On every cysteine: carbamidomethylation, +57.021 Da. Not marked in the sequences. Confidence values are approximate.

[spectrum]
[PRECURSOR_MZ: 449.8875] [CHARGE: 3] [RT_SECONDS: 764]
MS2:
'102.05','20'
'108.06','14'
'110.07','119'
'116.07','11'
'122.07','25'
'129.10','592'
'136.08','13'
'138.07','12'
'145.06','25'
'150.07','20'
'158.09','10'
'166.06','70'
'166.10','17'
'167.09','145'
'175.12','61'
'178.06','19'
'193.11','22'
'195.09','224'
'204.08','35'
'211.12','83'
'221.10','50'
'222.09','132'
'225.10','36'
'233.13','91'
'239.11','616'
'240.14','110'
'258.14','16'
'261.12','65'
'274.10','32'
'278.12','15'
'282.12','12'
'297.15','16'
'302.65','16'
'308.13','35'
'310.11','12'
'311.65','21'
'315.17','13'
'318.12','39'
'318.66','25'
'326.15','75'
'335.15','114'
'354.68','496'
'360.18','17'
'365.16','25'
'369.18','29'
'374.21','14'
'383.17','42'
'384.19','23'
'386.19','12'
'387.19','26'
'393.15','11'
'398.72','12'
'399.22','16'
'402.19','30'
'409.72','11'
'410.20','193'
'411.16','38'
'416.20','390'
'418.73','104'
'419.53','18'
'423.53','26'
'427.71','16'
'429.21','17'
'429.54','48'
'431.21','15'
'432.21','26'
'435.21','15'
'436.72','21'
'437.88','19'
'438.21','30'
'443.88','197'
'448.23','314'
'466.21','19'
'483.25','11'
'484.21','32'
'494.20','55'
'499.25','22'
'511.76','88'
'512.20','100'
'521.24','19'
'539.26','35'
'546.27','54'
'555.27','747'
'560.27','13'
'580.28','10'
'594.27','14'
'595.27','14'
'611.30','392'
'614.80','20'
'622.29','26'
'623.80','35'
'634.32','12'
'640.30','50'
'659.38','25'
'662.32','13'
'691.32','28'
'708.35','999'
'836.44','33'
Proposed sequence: THSGEKPYICR (0.99)
Mods: only the fixed ones
Monoisotopic mass: 1346.6401 Da
Precursor error: +0.4 ppm
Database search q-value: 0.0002
Neutral mass: 1346.641 Da
Order taken from the database: none
Annotation: Imm-E = 102.05 | Imm-H = 110.07 | Imm-Y = 136.08 | internal-SG = 145.06 | y1-NH3 = 158.09 | y1 = 175.12 | a2 = 211.12 | b2-H2O = 221.10 | internal-HS = 225.10 | internal-PY-CO = 233.13 | b2 = 239.11 | internal-EK-H2O = 240.14 | internal-EK = 258.14 | internal-PY = 261.12 | internal-SGE = 274.10 | internal-HSG = 282.12 | internal-GEK-H2O = 297.15 | b3-H2O = 308.13 | b6-H2O(2+) = 311.65 | internal-GEK = 315.17 | y2-NH3 = 318.12 | b3 = 326.15 | y2 = 335.15 | y5(2+) = 354.68 | b7-H2O(2+) = 360.18 | b4-H2O = 365.16 | b7(2+) = 369.18 | internal-PYI = 374.21 | b4 = 383.17 | internal-SGEK = 402.19 | internal-HSGE = 411.16 | y10(3+) = 416.20 | y6(2+) = 418.73 | y3-NH3 = 431.21 | prec-H2O(3+) = 443.88 | y3 = 448.23 | y7(2+) = 483.25 | b5-H2O = 494.20 | y8(2+) = 511.76 | y9-H2O(2+) = 546.27 | y9(2+) = 555.27 | y4-NH3 = 594.27 | y4 = 611.30 | y10-H2O(2+) = 614.80 | b6-H2O = 622.29 | y10(2+) = 623.80 | b6 = 640.30 | y5-NH3 = 691.32 | y5 = 708.35 | y6 = 836.44

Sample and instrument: Sample details: run type: standard; material: synthetic tryptic peptide pool. Instrument used: Orbitrap Fusion ETD. Fragmentation used: HCD. Sample: chemically synthesised peptides.